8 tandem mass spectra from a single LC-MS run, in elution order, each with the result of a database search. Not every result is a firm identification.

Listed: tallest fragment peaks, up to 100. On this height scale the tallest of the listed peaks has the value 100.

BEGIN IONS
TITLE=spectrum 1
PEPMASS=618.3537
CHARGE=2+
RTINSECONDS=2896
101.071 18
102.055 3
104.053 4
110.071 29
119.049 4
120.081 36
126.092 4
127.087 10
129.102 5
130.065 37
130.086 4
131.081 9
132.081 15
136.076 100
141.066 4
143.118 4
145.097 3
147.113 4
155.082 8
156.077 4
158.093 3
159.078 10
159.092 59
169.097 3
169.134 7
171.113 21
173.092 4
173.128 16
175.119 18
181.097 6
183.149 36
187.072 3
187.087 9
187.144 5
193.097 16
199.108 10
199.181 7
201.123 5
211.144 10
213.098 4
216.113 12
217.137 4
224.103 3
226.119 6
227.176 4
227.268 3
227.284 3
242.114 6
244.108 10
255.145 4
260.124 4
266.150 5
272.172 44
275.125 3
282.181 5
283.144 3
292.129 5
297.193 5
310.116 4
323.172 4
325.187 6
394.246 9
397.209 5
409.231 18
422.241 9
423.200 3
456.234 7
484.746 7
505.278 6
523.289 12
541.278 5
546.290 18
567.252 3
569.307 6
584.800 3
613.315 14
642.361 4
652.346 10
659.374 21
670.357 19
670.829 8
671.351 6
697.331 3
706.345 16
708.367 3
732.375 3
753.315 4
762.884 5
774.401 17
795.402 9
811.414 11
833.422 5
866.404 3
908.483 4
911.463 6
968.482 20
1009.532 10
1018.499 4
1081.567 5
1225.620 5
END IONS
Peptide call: LLTLSYLGAER 40%
Assignments:
mz,ion
136.076,imm Y
175.119,y1
1009.532,y9
795.402,y7
199.181,a2
908.483,y8
227.176,b2
158.093,y1-NH3
708.367,y6
102.055,imm E

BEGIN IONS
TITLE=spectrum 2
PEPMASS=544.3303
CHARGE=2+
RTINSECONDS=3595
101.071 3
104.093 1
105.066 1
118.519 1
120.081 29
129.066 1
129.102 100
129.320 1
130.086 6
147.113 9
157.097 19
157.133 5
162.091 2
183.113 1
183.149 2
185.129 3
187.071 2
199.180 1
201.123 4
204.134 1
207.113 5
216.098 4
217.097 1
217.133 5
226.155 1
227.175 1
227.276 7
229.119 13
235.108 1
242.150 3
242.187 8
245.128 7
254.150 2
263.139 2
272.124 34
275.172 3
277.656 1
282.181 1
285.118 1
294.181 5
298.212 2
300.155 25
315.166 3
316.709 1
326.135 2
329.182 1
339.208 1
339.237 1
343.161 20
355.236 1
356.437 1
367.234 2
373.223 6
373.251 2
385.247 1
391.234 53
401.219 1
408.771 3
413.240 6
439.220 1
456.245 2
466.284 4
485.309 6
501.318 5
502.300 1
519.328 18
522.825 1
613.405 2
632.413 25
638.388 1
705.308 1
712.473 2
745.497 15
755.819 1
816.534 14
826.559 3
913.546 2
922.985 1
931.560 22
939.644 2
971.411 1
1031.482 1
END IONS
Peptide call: [+43.0058]-IDAIIKPFK 85%
Assignments:
mz,ion
129.102,a1
391.234,y3
272.124,b2
120.081,imm F
632.413,y5
300.155,internal DAI
931.560,y8
343.161,b3
157.097,b1
519.328,y4
745.497,y6
816.534,y7
147.113,y1
242.187,internal IK
245.128,internal PF
413.240,internal DAII
373.223,y3-H2O
130.086,y1-NH3
294.181,y2
217.133,internal PF-CO
157.133,internal AI-CO
501.318,y4-H2O
466.284,y8(2+)
315.166,a3
408.771,y7(2+)
185.129,internal AI
456.245,b4
298.212,internal AII
187.071,internal DA
373.251,y6(2+)
913.546,y8-H2O
339.237,internal IKP
226.155,internal KP
502.300,y4-NH3
227.175,internal II
199.180,internal II-CO
316.709,y5(2+)

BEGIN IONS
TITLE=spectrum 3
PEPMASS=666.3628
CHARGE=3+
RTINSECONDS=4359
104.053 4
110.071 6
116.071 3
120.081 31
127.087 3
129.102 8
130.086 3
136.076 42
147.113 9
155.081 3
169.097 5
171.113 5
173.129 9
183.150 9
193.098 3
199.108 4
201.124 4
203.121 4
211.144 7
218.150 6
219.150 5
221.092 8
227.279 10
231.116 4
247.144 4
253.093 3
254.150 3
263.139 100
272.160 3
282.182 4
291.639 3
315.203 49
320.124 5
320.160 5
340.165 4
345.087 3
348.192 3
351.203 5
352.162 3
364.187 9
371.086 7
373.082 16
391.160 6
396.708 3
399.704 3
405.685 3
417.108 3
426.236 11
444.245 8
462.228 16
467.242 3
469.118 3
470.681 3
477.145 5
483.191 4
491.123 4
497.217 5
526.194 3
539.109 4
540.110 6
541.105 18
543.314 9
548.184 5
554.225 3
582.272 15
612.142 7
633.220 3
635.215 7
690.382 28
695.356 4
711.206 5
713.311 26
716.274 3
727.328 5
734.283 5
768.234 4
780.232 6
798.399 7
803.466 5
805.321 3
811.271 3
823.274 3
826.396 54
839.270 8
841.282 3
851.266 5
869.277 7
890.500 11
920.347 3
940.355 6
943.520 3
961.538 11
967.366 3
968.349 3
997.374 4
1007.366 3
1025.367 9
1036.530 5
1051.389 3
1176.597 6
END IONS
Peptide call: MVVHDMLPLASIFVEPAK 99%
Assignments:
mz,ion
826.396,b7
315.203,y3
120.081,imm F
690.382,y6
713.311,b6
462.228,b8(2+)
582.272,b5
426.236,y4-H2O
890.500,y8
961.538,y9
183.150,internal LP-CO
147.113,y1
543.314,y5
444.245,y4
129.102,y1-H2O
798.399,a7
211.144,internal LP
110.071,imm H
1176.597,b11-H2O
218.150,y2
497.217,internal HDML
803.466,y7
1036.530,b9
219.150,internal FV-CO
169.097,internal PA
203.121,a2
201.124,y2-NH3
282.182,internal PLA
247.144,internal FV
231.116,b2
104.053,imm M
352.162,internal VHD
253.093,internal HD
943.520,y9-H2O
467.242,b4
348.192,internal SIF
272.160,y5(2+)
291.639,b5(2+)
130.086,y1-NH3

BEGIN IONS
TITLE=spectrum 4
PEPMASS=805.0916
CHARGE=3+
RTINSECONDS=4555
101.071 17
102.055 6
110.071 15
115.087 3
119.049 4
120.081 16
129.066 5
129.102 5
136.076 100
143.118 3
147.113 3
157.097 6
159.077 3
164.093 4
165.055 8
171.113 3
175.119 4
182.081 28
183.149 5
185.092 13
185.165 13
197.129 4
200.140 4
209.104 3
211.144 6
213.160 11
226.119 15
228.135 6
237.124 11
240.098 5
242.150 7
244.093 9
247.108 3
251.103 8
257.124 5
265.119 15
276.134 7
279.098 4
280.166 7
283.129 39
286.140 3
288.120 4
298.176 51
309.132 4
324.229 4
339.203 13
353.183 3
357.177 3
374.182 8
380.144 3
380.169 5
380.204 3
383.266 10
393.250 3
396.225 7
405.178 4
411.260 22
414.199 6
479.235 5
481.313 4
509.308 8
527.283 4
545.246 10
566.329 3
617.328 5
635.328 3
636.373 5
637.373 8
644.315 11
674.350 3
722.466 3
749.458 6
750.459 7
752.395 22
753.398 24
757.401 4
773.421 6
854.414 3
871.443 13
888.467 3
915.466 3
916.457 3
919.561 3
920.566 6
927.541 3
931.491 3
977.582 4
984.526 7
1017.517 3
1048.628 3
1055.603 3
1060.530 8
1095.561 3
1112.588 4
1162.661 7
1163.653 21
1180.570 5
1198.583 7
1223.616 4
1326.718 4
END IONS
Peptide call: LVFQEGVSAEIQQINIVGNHAF 99%
Assignments:
mz,ion
101.071,imm Q
120.081,imm F
110.071,imm H
871.443,y8
185.165,a2
213.160,b2
644.315,y6
237.124,y2
545.246,y5
1060.530,b10
374.182,y3
984.526,y9
773.421,b7
102.055,imm E
617.328,b5
1112.588,y10
757.401,y7
1223.616,y11-NH3
674.350,b6
1095.561,y10-NH3
854.414,y8-NH3
931.491,b9

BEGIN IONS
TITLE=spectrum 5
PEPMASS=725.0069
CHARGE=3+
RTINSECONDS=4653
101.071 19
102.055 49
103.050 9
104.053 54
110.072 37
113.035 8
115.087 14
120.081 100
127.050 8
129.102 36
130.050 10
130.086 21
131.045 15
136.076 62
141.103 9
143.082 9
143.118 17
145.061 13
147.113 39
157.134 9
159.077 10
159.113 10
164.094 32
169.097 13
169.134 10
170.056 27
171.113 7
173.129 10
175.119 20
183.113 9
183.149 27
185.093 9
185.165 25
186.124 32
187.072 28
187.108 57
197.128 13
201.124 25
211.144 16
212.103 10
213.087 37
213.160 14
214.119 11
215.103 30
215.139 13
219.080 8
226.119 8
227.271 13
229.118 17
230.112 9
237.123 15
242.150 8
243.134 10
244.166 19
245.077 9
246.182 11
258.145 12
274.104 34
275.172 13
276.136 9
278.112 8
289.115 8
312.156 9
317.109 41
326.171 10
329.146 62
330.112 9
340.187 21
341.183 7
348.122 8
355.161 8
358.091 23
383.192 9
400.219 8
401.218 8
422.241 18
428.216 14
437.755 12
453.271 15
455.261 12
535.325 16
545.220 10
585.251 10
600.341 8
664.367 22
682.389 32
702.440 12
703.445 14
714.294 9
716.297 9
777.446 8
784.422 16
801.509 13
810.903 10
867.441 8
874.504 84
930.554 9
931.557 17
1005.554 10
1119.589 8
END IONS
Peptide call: [+43.0058]-SGEIDMTYNNMPIELFQK 90%
Assignments:
mz,ion
120.081,imm F
874.504,y7
136.076,imm Y
104.053,imm M
102.055,imm E
317.109,b3
147.113,y1
129.102,y1-H2O
170.056,b2-H2O
664.367,y5
130.086,y1-NH3
340.187,internal PIE
101.071,imm Q
422.241,y3
535.325,y4
131.045,b1
453.271,internal PIEL
275.172,y2
437.755,y7(2+)
258.145,y2-NH3
1005.554,y8
545.220,b5
330.112,internal DMT-H2O
103.050,a1
289.115,a3
777.446,y6
348.122,internal DMT
600.341,internal PIELF
1119.589,y9

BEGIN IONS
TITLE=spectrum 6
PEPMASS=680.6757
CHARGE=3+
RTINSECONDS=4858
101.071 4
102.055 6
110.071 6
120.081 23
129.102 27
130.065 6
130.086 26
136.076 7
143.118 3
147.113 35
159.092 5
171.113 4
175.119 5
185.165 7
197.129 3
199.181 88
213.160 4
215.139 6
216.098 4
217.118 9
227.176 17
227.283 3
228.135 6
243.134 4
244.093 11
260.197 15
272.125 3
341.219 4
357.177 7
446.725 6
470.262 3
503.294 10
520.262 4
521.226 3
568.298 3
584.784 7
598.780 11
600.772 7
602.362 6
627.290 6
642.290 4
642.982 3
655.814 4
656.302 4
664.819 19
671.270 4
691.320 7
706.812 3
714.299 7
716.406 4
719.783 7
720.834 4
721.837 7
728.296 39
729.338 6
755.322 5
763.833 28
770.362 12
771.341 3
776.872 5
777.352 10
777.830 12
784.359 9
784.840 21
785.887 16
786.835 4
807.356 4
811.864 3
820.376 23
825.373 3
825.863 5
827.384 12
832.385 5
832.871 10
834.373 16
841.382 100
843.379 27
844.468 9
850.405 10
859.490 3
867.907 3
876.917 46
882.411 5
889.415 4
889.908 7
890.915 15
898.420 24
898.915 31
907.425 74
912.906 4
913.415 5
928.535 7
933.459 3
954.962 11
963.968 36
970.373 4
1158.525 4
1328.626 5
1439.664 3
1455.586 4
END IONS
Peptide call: IINELEGIFEGAGWNVIK with a calcium ion in place of two protons (+37.947 Da); the site is not settled 90%
Assignments:
mz,ion
199.181,a2
907.425,y16(2+)
963.968,y17(2+)
147.113,y1
898.915,y16-NH3(2+)
129.102,y1-H2O
130.086,y1-NH3
898.420,y16-H2O(2+)
120.081,imm F
664.819,y12(2+)
227.176,b2
785.887,y14(2+)
260.197,y2
954.962,y17-H2O(2+)
244.093,internal NE
850.405,y15(2+)
844.468,y8
357.177,internal INE
185.165,internal VI-CO
228.135,internal IN
102.055,imm E
215.139,internal EL-CO
729.338,y13(2+)
159.092,imm W
776.872,y14-H2O(2+)
1328.626,y12
216.098,internal NE-CO
1158.525,y10
655.814,y12-H2O(2+)
341.219,b3
243.134,internal EL
720.834,y13-NH3(2+)
656.302,y12-NH3(2+)
171.113,internal GI
716.406,y6
213.160,internal VI
470.262,b4
143.118,internal GI-CO
642.982,y17(3+)
1439.664,y13-H2O

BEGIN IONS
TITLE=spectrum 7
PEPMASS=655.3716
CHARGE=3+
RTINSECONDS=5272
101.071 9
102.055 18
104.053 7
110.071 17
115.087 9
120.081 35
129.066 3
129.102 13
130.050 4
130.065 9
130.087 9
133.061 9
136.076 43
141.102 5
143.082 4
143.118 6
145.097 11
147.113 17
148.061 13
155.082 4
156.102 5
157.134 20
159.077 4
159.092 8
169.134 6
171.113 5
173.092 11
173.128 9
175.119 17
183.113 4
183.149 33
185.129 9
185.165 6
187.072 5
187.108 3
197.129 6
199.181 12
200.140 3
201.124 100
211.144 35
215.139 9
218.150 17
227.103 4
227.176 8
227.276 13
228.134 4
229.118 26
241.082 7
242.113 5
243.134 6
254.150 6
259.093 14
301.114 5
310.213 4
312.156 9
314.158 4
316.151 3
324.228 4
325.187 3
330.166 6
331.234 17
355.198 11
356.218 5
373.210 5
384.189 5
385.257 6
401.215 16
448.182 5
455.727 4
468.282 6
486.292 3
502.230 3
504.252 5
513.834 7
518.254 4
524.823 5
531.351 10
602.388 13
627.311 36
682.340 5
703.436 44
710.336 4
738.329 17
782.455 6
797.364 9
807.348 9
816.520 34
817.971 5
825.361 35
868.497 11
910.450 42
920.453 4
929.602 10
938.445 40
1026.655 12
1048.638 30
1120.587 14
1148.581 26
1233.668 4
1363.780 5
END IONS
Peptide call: DITATVDSIPLITASILAK with a sodium ion in place of a proton (+21.982 Da) (unlocalised) 90%
Assignments:
mz,ion
201.124,a2
703.436,y7
910.450,a9
938.445,b9
825.361,b8
816.520,y8
229.118,b2
1148.581,b11
218.150,y2
147.113,y1
738.329,b7
331.234,y3
1120.587,a11
129.102,y1-H2O
602.388,y6
1026.655,y10
868.497,y17(2+)
929.602,y9
531.351,y5
312.156,b3-H2O
807.348,b8-H2O
797.364,a8
130.087,y1-NH3
513.834,y10(2+)
782.455,y15(2+)
330.166,b3
817.971,y16(2+)
373.210,internal TATV
1363.780,y13
324.228,internal IPL
710.336,a7
200.140,y2-H2O

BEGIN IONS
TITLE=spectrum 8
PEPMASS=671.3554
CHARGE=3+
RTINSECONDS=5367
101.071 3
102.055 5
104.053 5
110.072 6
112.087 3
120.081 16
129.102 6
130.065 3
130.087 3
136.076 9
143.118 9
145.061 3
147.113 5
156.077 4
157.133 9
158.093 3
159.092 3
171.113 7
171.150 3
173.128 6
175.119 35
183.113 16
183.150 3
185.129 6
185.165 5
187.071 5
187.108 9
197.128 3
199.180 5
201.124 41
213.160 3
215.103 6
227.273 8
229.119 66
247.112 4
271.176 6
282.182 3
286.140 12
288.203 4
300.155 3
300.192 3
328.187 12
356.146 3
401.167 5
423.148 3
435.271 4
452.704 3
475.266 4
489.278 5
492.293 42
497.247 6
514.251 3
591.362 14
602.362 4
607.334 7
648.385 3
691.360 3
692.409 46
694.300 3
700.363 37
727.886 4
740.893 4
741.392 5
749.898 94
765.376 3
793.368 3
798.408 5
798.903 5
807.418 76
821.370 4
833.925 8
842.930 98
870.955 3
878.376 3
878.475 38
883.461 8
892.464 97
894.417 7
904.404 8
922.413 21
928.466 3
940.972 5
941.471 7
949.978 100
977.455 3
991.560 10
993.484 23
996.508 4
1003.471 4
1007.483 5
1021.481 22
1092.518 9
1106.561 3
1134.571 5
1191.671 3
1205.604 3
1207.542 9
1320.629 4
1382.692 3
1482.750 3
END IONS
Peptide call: IDVADVGETVLADTVGFIR and a sodium ion in place of a proton (+21.982 Da), position not fixed by the fragments 90%
Assignments:
mz,ion
949.978,y18(2+)
842.930,y16(2+)
892.464,y17(2+)
749.898,y14(2+)
807.418,y15(2+)
229.119,b2
692.409,y6
492.293,y4
201.124,a2
878.475,y8
700.363,y13(2+)
175.119,y1
993.484,a10
1021.481,b10
922.413,b9
120.081,imm F
591.362,y5
328.187,b3
286.140,internal DVA
991.560,y9
187.108,internal DV-CO
157.133,internal LA-CO
143.118,internal VA-CO
833.925,y16-H2O(2+)
883.461,y17-H2O(2+)
904.404,b9-H2O
941.471,y18-NH3(2+)
171.113,internal VA
894.417,a9
271.176,y2-NH3
185.129,internal LA
215.103,internal DV
940.972,y18-H2O(2+)
185.165,internal VL-CO
1134.571,b11
798.903,y15-NH3(2+)
401.167,internal DVAD
741.392,y14-H2O(2+)+i
187.071,internal AD
798.408,y15-H2O(2+)
288.203,y2
740.893,y14-H2O(2+)
475.266,y4-NH3
821.370,b8
1003.471,b10-H2O
1320.629,b13
435.271,y3
514.251,b5
158.093,y1-NH3
423.148,internal DVGE[+21.9819]
691.360,y13-H2O(2+)
1191.671,y11
1382.692,y13-NH3
300.192,a3
300.155,internal LAD
1205.604,b12
112.087,imm R-NH3
793.368,a8
213.160,internal VL

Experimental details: Cleaved with trypsin. Fragmentation method: HCD.